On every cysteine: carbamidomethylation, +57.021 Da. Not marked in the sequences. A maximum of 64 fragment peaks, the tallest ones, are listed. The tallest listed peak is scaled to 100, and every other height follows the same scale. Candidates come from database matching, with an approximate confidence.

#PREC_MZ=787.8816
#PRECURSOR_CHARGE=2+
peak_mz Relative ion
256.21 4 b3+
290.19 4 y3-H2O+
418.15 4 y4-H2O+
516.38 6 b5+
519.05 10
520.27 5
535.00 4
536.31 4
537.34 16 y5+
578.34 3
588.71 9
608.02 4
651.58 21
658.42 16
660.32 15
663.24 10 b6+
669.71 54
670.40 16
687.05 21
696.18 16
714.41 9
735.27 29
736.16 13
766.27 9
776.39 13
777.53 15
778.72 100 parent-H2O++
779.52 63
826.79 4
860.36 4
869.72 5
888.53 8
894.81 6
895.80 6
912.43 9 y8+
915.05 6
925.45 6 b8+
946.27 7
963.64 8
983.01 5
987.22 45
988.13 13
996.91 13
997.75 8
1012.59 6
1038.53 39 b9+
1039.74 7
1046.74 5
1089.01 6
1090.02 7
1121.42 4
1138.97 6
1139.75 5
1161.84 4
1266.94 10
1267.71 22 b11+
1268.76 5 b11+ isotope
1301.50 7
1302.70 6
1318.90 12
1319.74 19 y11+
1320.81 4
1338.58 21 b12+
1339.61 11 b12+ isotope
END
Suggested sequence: IAAPYFDFITQAMS (confidence 99%)
Mods: none
Explained intensity: 32%
Protein: Allophycocyanin subunit alpha-B (apcD, O68966)
Neutral mass: 1573.749 Da
Order taken from the database: I1-A3, P4-Y5, D7-F8, T10-Q11, M13-S14

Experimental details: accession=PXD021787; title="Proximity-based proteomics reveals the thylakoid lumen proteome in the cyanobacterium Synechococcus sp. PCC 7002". Species listed for the study: Synechococcus sp. and Picosynechococcus sp. PCC 7002. Conditions of this sample: strain: PCC 7002; material: cells; medium: A+ medium, 37 °C, continuous light; treatment: biotin-phenol 2.5 mM 30 min then H2O2 10 mM 1 min (APEX2 labelling); extract: streptavidin enrichment of biotinylated proteins, on-bead trypsin digest. The sample was digested using trypsin. MS/MS acquired on Q Exactive HF-X. Fragment tolerance: 0.5 m/z.